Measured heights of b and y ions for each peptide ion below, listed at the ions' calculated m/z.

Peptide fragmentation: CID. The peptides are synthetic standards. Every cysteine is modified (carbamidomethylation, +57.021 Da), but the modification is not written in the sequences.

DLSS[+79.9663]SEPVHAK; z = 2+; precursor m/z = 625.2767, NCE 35
218.150 2 [y2]
229.118 8 [b2]
316.150 2 [b3]
355.209 4 [y3]
384.206 1 [y7^2+]
454.277 1 [y4]
467.705 3 [y8^2+]
483.149 3 [b4]
511.221 15 [y9^2+]
516.705 4 [b9^2+]
551.330 38 [y5]
552.224 10 [b10^2+]
567.763 100 [y10^2+]
680.373 6 [y6]
699.223 5 [b6]
767.405 9 [y7]
796.276 1 [b7]
895.344 2 [b8]
934.403 4 [y8]
1021.435 5 [y9]
1032.403 5 [b9]
1103.441 3 [b10]

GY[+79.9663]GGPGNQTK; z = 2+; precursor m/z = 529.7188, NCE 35
248.160 2 [y2]
274.145 2 [y5^2+]
301.058 5 [b2]
322.672 6 [y6^2+]
358.080 3 [b3]
379.693 4 [y8^2+]
415.101 11 [b4]
490.262 19 [y4]
501.208 6 [y9^2+]
512.154 100 [b5]
644.336 18 [y6]
683.219 2 [b7]
701.358 7 [y7]
758.379 14 [y8]
811.277 3 [b8]

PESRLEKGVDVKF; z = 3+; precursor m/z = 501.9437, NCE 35
166.086 10 [y1]
227.103 2 [b2]
294.181 2 [y2]
356.685 1 [b6^2+]
393.250 14 [y3]
396.734 1 [y7^2+]
420.732 8 [b7^2+]
449.243 2 [b8^2+]
470.236 4 [b4]
556.291 62 [b10^2+]
583.320 2 [b5]
605.825 12 [b11^2+]
639.364 11 [y11^2+]
664.366 3 [y6]
669.872 100 [b12^2+]
703.886 4 [y12^2+]
712.362 5 [b6]

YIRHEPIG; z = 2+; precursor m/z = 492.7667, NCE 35
189.123 5 [y2]
277.155 2 [b2]
286.176 28 [y3]
350.182 6 [b5^2+]
354.693 1 [y6^2+]
398.709 100 [b6^2+]
411.235 3 [y7^2+]
415.219 3 [y4]
433.256 10 [b3]
455.251 91 [b7^2+]
552.278 2 [y5]
570.315 18 [b4]
699.357 63 [b5]
708.379 12 [y6]
796.410 3 [b6]

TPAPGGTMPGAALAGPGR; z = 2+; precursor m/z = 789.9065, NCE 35
270.145 3 [b3]
329.193 2 [y3]
367.198 1 [b4]
386.215 7 [y4]
457.252 6 [y5]
481.241 1 [b6]
570.336 4 [y6]
582.288 2 [b7]
641.373 5 [y7]
655.338 100 [y15^2+]
690.856 46 [y16^2+]
712.410 2 [y8]
713.329 8 [b8]
739.383 6 [y17^2+]
769.432 3 [y9]
866.484 62 [y10]
867.403 13 [b10]
938.440 1 [b11]
997.525 13 [y11]
1009.477 3 [b12]
1098.572 6 [y12]
1122.561 2 [b13]
1155.594 5 [y13]
1193.598 2 [b14]
1212.615 5 [y14]
1309.668 18 [y15]
1380.705 4 [y16]

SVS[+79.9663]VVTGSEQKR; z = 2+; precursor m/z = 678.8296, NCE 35
303.214 5 [y2]
352.688 1 [y6^2+]
354.106 4 [b3]
403.212 7 [y7^2+]
431.272 15 [y3]
452.746 6 [y8^2+]
453.174 6 [b4]
502.280 55 [y9^2+]
552.243 7 [b5]
560.315 11 [y4]
585.779 52 [y10^2+]
591.774 7 [b11^2+]
635.314 8 [y11^2+]
647.347 51 [y5]
653.291 4 [b6]
704.369 55 [y6]
710.312 2 [b7]
797.344 4 [b8]
805.416 100 [y7]
904.485 64 [y8]
926.387 2 [b9]
1003.553 23 [y9]
1054.445 2 [b10]
1170.551 2 [y10]
1182.540 4 [b11]

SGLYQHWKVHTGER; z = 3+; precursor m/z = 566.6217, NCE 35
175.119 5 [y1]
181.095 1 [y3^2+]
258.145 14 [b3]
300.148 9 [y5^2+]
349.683 8 [y6^2+]
361.183 10 [y3]
413.730 16 [y7^2+]
421.208 6 [b4]
436.706 3 [b7^2+]
462.231 35 [y4]
500.754 11 [b8^2+]
506.770 42 [y8^2+]
549.267 25 [b5]
550.288 26 [b9^2+]
575.299 24 [y9^2+]
599.290 36 [y5]
618.817 31 [b10^2+]
639.329 18 [y10^2+]
669.341 8 [b11^2+]
686.326 14 [b6]
697.852 2 [b12^2+]
698.358 22 [y6]
720.860 100 [y11^2+]
762.373 19 [b13^2+]
777.402 24 [y12^2+]
805.913 4 [y13^2+]
826.453 12 [y7]
872.405 11 [b7]
1000.500 6 [b8]
1012.532 6 [y8]
1099.568 3 [b9]

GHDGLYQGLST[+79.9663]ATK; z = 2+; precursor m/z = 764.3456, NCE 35
310.115 14 [b3]
319.198 10 [y3]
367.136 3 [b4]
386.175 5 [b7^2+]
414.685 2 [b8^2+]
443.208 2 [y8^2+]
471.227 2 [b9^2+]
480.220 23 [b5]
500.212 5 [y4]
514.743 2 [b10^2+]
581.281 4 [y10^2+]
587.244 17 [y5]
640.769 3 [b12^2+]
643.283 21 [b6]
667.305 4 [y12^2+]
691.293 4 [b13^2+]
700.328 100 [y6]
735.835 21 [y13^2+]
757.349 9 [y7]
771.342 9 [b7]
828.363 3 [b8]
941.448 22 [b9]
1028.480 6 [b10]
1048.471 30 [y9]
1161.555 2 [y10]
1218.577 20 [y11]
1333.604 14 [y12]
1381.578 3 [b13]

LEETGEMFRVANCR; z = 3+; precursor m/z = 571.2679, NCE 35
243.134 12 [b2]
372.177 2 [b3]
461.737 2 [y7^2+]
473.224 2 [b4]
527.258 4 [y8^2+]
547.253 1 [b9^2+]
591.779 1 [y9^2+]
620.290 13 [y10^2+]
670.814 20 [y11^2+]
735.335 100 [y12^2+]
799.856 12 [y13^2+]